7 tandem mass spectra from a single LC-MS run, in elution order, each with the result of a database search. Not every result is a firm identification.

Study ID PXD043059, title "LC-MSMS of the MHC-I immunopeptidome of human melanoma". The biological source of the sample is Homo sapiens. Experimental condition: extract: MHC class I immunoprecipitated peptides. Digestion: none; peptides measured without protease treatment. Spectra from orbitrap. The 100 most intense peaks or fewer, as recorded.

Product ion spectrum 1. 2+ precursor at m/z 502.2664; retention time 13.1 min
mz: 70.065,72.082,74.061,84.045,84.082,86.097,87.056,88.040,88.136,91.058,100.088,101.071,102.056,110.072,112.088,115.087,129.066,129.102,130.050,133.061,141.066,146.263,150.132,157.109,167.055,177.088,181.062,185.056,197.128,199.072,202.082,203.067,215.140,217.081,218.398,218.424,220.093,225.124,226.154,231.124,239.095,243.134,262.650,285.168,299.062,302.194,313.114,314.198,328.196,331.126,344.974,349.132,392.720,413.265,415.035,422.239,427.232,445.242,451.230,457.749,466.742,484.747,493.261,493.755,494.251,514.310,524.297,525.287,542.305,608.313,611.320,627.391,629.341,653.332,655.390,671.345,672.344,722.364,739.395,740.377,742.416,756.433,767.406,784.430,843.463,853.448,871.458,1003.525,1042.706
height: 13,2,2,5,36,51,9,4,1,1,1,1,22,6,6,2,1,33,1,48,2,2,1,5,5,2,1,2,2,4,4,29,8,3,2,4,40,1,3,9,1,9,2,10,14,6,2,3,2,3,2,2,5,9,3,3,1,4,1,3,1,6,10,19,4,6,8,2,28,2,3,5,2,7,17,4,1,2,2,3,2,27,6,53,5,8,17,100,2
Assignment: RQKELESN
Reliability: 0.90
Competing matches: n/a
Chemical formula: C40H70N14O16
Source protein: Protein OS-9 (OS9, Q13438)
Taxon: Homo sapiens
Order not fixed by the main ion series: R1-Q2
Peaks accounted for:
immonium E-H2O: 84.045
immonium K-NH3: 84.082
immonium L/I: 86.097
immonium N: 87.056
immonium Q: 101.071
immonium E: 102.056
immonium R-NH3: 112.088
y1: 133.061
int(ES-H2O): 199.072
y2-H2O: 202.082
y2-NH3: 203.067
int(EL-CO): 215.140
int(ES): 217.081
y2: 220.093
int(EL-H2O): 225.124
int(EL): 243.134
b4-H2O(2+): 262.650
b2: 285.168
b5(2+): 328.196
y3-H2O: 331.126
y3: 349.132
b6(2+): 392.720
b3: 413.265
b7-H2O(2+): 427.232
precursor-H2O(2+): 493.261
precursor-NH3(2+): 493.755
a4: 514.310
b4-H2O: 524.297
b4: 542.305
a5: 627.391
b5: 655.390
a6: 756.433
b6-NH3: 767.406
b6: 784.430
a7: 843.463
b7-H2O: 853.448
b7: 871.458

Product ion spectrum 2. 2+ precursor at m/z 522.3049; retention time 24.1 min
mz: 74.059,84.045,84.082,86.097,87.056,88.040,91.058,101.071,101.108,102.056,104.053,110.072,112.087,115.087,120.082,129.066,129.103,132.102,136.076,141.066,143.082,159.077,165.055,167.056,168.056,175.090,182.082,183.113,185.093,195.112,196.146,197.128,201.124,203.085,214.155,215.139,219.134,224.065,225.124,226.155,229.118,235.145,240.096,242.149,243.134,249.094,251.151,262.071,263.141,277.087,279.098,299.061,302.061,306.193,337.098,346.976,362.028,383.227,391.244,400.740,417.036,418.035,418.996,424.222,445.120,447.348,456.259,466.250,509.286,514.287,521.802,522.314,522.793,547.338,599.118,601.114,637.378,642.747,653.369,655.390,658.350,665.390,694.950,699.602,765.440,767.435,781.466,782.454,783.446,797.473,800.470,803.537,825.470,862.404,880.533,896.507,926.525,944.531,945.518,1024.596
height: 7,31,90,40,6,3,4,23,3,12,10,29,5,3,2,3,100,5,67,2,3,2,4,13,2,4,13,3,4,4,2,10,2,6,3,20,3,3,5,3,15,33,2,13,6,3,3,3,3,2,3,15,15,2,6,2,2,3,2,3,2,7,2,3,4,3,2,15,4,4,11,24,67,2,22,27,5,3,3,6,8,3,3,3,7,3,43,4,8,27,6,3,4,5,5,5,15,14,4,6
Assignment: YVKRLHEV
Reliability: 0.95
Competing matches: n/a
Chemical formula: C48H78N14O12
Source protein: Heme oxygenase 1 (HMOX1, P09601)
Taxon: Homo sapiens
Order not fixed by the main ion series: L5-H6
Peaks accounted for:
immonium E-H2O: 84.045
immonium K-NH3: 84.082
immonium L/I: 86.097
immonium K: 101.108
immonium E: 102.056
immonium H: 110.072
immonium R-NH3: 112.087
immonium Y: 136.076
y2-H2O: 229.118
a2: 235.145
b2: 263.141
y6(2+): 391.244
b4: 547.338
y5: 653.369
y6: 781.466
b6: 797.473
y7: 880.533
b7: 926.525

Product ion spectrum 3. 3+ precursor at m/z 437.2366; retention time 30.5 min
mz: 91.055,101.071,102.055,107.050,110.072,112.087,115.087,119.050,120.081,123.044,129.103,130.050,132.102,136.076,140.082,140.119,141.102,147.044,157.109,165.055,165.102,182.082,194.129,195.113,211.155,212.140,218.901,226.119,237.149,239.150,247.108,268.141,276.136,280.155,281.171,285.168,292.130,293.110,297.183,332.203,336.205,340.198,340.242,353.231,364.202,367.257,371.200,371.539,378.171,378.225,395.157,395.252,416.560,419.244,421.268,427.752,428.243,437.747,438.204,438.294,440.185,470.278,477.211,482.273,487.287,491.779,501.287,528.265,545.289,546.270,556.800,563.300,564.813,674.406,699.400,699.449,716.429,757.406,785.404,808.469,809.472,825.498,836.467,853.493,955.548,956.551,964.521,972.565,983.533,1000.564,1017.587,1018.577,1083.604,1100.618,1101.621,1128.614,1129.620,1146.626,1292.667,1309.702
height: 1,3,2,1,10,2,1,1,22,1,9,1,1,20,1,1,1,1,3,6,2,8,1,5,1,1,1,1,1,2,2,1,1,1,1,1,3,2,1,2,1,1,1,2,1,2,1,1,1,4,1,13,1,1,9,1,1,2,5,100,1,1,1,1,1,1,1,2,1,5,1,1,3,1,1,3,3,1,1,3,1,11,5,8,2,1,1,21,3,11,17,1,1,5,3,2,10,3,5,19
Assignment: RQKFRHFQY
Reliability: 0.90
Competing matches: n/a
Chemical formula: C61H88N20O13
Source protein: Zinc finger protein 215 (ZNF215, Q9UL58)
Taxon: Homo sapiens
Order not fixed by the main ion series: R1-Q2, K3-R5
Peaks accounted for:
immonium Q: 101.071
immonium H: 110.072
immonium R-NH3: 112.087
immonium F: 120.081
immonium Y: 136.076
y1: 182.082
b2-NH3: 268.141
b2: 285.168
y2-H2O: 292.130
y2-NH3: 293.110
b3-H2O: 395.252
y3-NH3: 440.185
b7-H2O(2+): 491.779
b8(2+): 564.813
b5-NH3: 699.400
b5: 716.429
a6: 825.498
b6-NH3: 836.467
b6: 853.493
a7: 972.565
b7-NH3: 983.533
b7: 1000.564
b8: 1128.614
precursor: 1309.702

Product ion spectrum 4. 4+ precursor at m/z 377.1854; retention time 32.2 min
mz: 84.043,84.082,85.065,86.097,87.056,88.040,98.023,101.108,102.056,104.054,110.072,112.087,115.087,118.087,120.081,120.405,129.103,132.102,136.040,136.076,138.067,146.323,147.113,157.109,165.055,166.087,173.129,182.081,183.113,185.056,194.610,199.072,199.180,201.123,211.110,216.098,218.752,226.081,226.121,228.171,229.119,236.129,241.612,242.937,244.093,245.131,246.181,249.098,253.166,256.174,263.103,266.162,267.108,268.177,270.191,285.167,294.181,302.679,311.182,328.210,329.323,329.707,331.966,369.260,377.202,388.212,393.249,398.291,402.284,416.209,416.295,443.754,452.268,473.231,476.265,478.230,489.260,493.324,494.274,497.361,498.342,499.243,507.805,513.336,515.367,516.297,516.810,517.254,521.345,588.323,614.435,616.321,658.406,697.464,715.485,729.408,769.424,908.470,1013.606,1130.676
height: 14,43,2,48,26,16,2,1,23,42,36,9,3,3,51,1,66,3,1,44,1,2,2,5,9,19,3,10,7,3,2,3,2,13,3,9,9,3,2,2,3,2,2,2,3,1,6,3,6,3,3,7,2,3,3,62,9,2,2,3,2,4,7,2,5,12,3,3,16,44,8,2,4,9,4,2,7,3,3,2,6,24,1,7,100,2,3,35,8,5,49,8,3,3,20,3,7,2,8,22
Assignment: no peptide assigned
Part of the spectrum fits: RQMTVIRKV, charge 3, m/z 377.57; its peaks: y1 118.087, y2 246.181, b2 285.167, y3 402.284, b3 416.209, y4 515.367, b4 517.254, y5 614.435, b5 616.321, y6 715.485, b6 729.408, b8 1013.606

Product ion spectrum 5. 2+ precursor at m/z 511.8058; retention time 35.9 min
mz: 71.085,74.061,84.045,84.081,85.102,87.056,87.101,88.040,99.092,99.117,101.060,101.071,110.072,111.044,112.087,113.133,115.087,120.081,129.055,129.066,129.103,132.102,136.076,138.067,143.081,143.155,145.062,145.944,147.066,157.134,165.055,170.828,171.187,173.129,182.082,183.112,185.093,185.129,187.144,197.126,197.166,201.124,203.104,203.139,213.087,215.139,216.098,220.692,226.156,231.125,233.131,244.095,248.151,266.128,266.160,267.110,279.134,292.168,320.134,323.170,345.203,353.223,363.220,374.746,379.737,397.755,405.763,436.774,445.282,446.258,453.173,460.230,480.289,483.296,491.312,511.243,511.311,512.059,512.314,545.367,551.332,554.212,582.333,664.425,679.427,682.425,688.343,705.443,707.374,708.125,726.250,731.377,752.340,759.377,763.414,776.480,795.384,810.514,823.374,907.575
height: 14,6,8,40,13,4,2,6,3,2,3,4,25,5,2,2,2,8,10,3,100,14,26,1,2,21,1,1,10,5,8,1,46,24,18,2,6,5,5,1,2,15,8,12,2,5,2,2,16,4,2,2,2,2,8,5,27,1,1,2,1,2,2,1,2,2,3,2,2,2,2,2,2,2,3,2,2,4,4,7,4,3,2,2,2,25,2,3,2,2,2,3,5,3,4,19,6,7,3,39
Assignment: DPKHKTLAL
Reliability: 0.98
Competing matches: n/a
Chemical formula: C46H79N13O13
Order not fixed by the main ion series: K5-L7
Peaks accounted for:
immonium T: 74.061
immonium K-NH3: 84.081
a1: 88.040
immonium H: 110.072
y1: 132.102
a2: 185.093
y2-H2O: 185.129
y2: 203.139
b2: 213.087
b3-H2O: 323.170
y7(2+): 405.763
y8-H2O(2+): 445.282
b8(2+): 446.258
b4-H2O: 460.230
int(PKHK): 491.312
y5: 545.367
y6: 682.425
int(PKHKTL): 705.443
y7: 810.514
y8: 907.575

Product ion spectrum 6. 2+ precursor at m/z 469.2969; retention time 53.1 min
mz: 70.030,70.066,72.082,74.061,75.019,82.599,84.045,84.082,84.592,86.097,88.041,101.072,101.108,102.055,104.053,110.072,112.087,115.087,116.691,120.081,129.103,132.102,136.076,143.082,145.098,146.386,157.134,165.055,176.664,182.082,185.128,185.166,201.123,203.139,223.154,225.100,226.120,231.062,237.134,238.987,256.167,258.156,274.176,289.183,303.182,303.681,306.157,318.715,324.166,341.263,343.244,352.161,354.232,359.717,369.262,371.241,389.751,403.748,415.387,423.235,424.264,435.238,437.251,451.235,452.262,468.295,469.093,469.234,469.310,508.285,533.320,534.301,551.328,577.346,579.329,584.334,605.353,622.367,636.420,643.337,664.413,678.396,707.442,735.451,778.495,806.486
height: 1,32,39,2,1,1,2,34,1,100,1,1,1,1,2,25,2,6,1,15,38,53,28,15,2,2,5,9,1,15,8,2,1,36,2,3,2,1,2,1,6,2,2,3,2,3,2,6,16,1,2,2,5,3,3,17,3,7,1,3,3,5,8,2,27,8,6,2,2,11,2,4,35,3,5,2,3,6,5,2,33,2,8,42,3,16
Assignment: KVSHVLAAL
Reliability: 0.90
Competing matches: n/a
Chemical formula: C43H76N12O11
Source protein: Talin-1 (TLN1, Q9Y490)
Taxon: Homo sapiens
Order not fixed by the main ion series: K1-H4
Peaks accounted for:
immonium V: 72.082
immonium K-NH3: 84.082
immonium L/I: 86.097
a1: 101.108
immonium H: 110.072
int(AA-CO): 115.087
y1: 132.102
int(AA): 143.082
y2-H2O: 185.128
y2: 203.139
int(SH): 225.100
int(HV): 237.134
y3-H2O: 256.167
y3: 274.176
int(VSH-H2O): 306.157
int(VSH): 324.166
b7-NH3(2+): 359.717
b8(2+): 403.748
int(VSHV): 423.235
a4: 424.264
b4-NH3: 435.238
int(SHVL): 437.251
b4: 452.262
b5-H2O: 533.320
b5-NH3: 534.301
b5: 551.328
a6: 636.420
b6: 664.413
b7: 735.451
a8: 778.495
b8: 806.486

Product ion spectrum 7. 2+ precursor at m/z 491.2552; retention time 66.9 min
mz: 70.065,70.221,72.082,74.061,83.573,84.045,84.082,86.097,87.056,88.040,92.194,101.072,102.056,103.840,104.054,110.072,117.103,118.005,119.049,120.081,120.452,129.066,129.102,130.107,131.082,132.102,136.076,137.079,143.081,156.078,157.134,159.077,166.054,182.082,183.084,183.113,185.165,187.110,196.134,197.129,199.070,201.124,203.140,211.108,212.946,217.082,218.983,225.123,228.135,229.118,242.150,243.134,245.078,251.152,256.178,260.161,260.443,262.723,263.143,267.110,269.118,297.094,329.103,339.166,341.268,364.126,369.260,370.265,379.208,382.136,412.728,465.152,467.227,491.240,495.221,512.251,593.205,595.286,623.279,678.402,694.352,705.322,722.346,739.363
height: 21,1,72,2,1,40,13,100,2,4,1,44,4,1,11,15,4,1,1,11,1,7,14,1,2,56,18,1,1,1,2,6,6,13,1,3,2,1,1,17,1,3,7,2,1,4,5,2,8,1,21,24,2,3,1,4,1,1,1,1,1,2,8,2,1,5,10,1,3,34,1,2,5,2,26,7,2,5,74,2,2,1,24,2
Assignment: DEHIQVQL
Reliability: 0.90
Competing matches: n/a
Chemical formula: C42H68N12O15
Source protein: Nucleolar pre-ribosomal-associated protein 1 (URB1, O60287)
Taxon: Homo sapiens
Order not fixed by the main ion series: D1-E2
Peaks accounted for:
immonium V: 72.082
immonium E-H2O: 84.045
immonium L/I: 86.097
a1: 88.040
immonium Q: 101.072
immonium E: 102.056
immonium H: 110.072
y1: 132.102
a2: 217.082
int(QV): 228.135
y2-H2O: 242.150
y2-NH3: 243.134
b2: 245.078
int(HI): 251.152
y2: 260.161
int(EH): 267.110
b3-H2O: 364.126
int(HIQ): 379.208
b3: 382.136
a4: 467.227
b4: 495.221
a5: 595.286
b5: 623.279
a6: 694.352
b6-NH3: 705.322
b6: 722.346